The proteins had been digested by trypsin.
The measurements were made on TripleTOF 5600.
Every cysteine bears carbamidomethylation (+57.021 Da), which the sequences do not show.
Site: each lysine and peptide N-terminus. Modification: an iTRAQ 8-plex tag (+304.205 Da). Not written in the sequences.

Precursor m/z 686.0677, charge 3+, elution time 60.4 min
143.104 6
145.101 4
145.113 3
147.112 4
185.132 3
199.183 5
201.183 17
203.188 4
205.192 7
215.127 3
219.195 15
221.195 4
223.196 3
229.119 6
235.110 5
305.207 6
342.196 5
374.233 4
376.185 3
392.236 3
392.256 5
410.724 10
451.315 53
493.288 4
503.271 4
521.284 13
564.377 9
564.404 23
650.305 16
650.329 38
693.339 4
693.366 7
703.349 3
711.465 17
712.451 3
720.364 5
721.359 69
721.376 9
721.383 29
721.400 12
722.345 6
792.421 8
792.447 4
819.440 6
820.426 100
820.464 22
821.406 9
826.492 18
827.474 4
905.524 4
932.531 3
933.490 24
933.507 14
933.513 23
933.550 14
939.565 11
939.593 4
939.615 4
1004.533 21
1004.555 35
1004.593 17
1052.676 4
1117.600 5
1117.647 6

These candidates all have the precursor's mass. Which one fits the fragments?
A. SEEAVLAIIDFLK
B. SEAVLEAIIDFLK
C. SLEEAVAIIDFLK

The answer is A, SEEAVLAIIDFLK. The matched b and y ions number 13 for A, 10 for B and 9 for C.

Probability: 0.99
Peak labels: internal ID at 229.12 | internal IDF at 376.19 | b1 at 392.24 | y1 at 451.32 | a2 at 493.29 | b2-18 at 503.27 | b2 at 521.28 | y2 at 564.40 | b3 at 650.33 | a4 at 693.37 | b4-18 at 703.35 | y3 at 711.47 | b4 at 721.36 | b5 at 820.43 | y4 at 826.49 | a6 at 905.52 | b6 at 933.51 | y5 at 939.59 | b7 at 1004.56 | y6 at 1052.68 | b8 at 1117.65